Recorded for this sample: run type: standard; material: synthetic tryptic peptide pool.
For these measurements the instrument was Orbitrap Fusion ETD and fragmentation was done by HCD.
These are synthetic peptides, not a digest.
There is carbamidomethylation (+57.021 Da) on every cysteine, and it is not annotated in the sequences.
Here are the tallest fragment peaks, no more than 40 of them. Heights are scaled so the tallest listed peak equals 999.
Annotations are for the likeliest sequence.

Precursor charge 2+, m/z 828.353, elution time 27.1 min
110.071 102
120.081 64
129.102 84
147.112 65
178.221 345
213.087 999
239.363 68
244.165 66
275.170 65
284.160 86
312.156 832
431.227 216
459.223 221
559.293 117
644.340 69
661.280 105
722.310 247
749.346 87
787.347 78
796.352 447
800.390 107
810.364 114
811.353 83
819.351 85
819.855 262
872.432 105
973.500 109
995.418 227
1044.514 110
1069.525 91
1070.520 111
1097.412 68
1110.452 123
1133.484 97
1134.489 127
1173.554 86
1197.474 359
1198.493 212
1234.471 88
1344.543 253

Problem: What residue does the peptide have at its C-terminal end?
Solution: Lysine, written K.

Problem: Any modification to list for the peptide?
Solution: Yes. Modification(s): oxidation on M9.

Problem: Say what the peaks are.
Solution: y(1) +K at 147.112; y(2) +Q at 275.170; y(4) +HF at 559.293; y(8) at 995.418; y(9) +D at 1110.452; y(10) +S at 1197.474; y(11) +F at 1344.543; y(12)^2+ +V at 722.310; b(2) +PD at 213.087; b(3) +V at 312.156; b(4) +F at 459.223; b(6) +SD at 661.280; b(10) at 1097.412; b(11) +H at 1234.471; y(1)-H2O at 129.102; y(10)-CH4SO at 1133.484; a(3) at 284.160; a(4) at 431.227; precursor-CH4SO^2+ at 796.352; precursor-H2O^2+ at 819.351; precursor-NH3^2+ at 819.855; immonium H at 110.071; immonium F at 120.081; y(10)-CH4SO iso1 at 1134.489; y(10) iso1 at 1198.493

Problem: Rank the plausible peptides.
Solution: PDVFSDSSM(ox)DHFQK (prob. 99%)

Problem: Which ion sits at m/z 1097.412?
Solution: m/z 1097.412 is b(10): the first 10 residues (PDVFSDSSMD), charge 1+.

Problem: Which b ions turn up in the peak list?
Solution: b2, b3, b4, b6, b10 and b11.

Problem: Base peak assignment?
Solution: Peak at m/z 213.087, assigned b(2): the first 2 residues (PD), charge 1+.

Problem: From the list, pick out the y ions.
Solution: y1, y2, y4, y8, y9, y10, y11 and y12.